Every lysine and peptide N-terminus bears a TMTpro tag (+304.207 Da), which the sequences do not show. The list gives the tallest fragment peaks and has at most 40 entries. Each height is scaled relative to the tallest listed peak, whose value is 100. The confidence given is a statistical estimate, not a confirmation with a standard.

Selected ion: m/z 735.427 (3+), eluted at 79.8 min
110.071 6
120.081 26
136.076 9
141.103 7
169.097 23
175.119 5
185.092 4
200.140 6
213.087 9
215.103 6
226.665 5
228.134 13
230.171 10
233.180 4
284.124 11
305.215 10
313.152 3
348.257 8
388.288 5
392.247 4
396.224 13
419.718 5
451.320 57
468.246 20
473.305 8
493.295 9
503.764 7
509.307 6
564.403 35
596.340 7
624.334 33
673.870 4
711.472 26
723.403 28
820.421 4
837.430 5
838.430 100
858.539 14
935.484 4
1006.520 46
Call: STMVDPAINLFFLK, probability 99%
Modifications: only the fixed ones | Formula: C91[13C]14H168N18[15N]4O26S | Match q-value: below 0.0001 | Measured neutral mass: 2203.259 Da
What each peak is:
120.081 immonium F
141.103 int PA-CO
169.097 int PA
185.092 int DP-CO
200.140 int IN-CO
213.087 int DP
215.103 int VD
228.134 int IN
284.124 int DPA
305.215 tag ion
392.247 b1
396.224 int PAIN
451.320 y1
493.295 b2
509.307 int PAINL
564.403 y2
596.340 a3
624.334 b3
711.472 y3
723.403 b4
820.421 b5-H2O
838.430 b5
858.539 y4
935.484 b6
1006.520 b7

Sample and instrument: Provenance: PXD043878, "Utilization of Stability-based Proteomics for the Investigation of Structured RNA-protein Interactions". The sample is from Homo sapiens. Experimental condition: strain: LNCaP; material: nuclear lysate. Proteins were subjected to digestion with trypsin. Precursors were fragmented using HCD; instrument: Orbitrap Exploris 480.